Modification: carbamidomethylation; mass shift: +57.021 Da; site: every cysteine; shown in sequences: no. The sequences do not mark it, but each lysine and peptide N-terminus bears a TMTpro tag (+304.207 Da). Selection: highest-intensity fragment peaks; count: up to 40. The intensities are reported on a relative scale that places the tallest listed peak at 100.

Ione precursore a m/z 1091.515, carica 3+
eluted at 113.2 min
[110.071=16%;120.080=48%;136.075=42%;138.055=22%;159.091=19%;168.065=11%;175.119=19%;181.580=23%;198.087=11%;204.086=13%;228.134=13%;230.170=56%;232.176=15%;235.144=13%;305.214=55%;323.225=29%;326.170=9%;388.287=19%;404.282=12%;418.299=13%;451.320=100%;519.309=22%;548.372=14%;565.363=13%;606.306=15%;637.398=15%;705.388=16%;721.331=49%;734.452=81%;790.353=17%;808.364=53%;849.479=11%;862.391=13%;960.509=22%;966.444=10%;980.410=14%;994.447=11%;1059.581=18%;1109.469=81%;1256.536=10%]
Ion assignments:
mz,ion
451.320,y1 +K
637.398,y2 +W
734.452,y3 +P
849.479,y4 +D
606.306,b3 +GED
721.331,b4 +D
808.364,b5 +S
994.447,b6 +W
1109.469,b7 +D
1256.536,b8 +F
960.509,y5-H2O
790.353,b5-H2O
966.444,a6
120.080,Imm-F
136.075,Imm-Y
159.091,Imm-W
305.214,tag ion
Call: GEDDSWDFGTGAGFYVNATEDPWK
Match confidence: fairly high
Alternatives: n/a
Mods: only the fixed ones | Calculated monoisotopic mass: 3271.5231 Da | Explained intensity: 61% | Bond coverage: 10 of 23 | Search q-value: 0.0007 | Organism: Mus musculus | Observed mass: 3271.523 Da

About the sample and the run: Sampled organism(s): Mus musculus. The sample: material: chondrocytes; extract: total protein (unenriched); fraction: 08. Protein cleavage by trypsin. The mass spectrometer used for acquisition was Orbitrap Fusion Lumos.